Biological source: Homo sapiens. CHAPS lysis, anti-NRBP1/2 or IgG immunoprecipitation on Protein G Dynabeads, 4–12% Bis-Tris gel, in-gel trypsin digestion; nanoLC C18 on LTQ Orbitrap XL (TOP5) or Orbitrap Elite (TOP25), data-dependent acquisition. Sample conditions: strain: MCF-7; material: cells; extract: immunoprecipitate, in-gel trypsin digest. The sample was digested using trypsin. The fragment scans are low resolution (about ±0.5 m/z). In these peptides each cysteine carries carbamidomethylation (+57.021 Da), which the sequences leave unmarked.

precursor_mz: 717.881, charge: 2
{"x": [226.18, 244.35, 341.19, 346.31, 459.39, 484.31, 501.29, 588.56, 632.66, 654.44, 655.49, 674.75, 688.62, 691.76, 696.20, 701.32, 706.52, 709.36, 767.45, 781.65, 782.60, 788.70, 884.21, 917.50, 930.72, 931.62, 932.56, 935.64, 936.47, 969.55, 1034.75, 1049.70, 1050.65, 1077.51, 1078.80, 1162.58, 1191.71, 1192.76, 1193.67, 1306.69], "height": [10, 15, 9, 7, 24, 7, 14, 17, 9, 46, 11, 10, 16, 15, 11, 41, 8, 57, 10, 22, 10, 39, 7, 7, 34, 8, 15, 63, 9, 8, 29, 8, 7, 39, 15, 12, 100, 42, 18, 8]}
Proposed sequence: (+26)-RLWGDIYFNPK
Conf.: moderate
Ion assignments:
y2-H2O 226.18
y2 244.35
y3-NH3 341.19
b5 654.44
b5 iso1 655.49
p-H2O 2+ 709.36
b6 767.45
y6 781.65
y6 iso1 782.60
b7 930.72
b7 iso1 931.62
a8 1049.70
b8 1077.51
b9 1191.71
b9 iso1 1192.76